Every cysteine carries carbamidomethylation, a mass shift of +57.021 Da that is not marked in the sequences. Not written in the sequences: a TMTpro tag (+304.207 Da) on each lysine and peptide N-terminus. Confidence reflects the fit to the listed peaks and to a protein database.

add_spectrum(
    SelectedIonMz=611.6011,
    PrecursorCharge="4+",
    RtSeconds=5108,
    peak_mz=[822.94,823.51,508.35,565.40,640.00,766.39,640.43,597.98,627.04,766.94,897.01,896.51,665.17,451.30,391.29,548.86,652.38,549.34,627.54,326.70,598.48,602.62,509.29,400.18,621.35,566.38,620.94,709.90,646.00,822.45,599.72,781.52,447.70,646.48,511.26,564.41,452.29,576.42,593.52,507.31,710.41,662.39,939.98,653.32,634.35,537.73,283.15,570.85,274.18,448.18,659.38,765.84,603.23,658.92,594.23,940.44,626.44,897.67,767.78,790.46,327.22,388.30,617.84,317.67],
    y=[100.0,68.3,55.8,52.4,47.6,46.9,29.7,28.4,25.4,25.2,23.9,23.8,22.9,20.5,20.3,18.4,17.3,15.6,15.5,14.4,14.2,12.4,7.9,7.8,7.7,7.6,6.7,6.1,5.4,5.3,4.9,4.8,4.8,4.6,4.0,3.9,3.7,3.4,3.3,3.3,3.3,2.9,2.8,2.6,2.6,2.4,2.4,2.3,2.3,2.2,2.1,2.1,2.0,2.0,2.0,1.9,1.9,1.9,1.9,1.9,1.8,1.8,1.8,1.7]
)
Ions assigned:
451.30: y(1)
508.35: y(2)
565.40: y(3)
652.38: y(4)
326.70: y(4)++
709.90: b(10)++
766.39: b(11)++
822.94: b(12)++
896.51: b(13)++
939.98: b(14)++
634.35: y(4)-H2O
781.52: y(5)-H2O
576.42: a(3)
602.62: y(9)-H2O++ or b(8)-H2O++
452.29: y(1) 13C
509.29: y(2) 13C
566.38: y(3) 13C
653.32: y(4) 13C
Candidate: EVAGEFERPVILFSGGK
Probability correct: 99%
Calculated mass: 2442.3768 Da; Explained intensity: 45%; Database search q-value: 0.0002; Observed mass: 2442.375 Da; Residues the ladder does not order: E1-V10

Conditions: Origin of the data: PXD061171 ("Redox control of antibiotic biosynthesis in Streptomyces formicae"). Species of origin: Streptomyces formicae. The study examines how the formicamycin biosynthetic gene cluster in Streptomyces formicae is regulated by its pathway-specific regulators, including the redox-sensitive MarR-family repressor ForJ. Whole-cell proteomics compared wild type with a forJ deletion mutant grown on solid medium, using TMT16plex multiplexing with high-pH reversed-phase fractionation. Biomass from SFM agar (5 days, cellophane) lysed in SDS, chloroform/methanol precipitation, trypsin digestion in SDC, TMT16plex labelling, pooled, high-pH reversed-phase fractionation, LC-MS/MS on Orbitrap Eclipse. Experimental condition: material: whole-cell biomass; medium: SFM agar; time: 5 days growth. Proteolysis: trypsin. Note that the data were acquired on Orbitrap Eclipse with CID fragmentation. Low-resolution MS/MS; allow 0.5 m/z on fragment masses.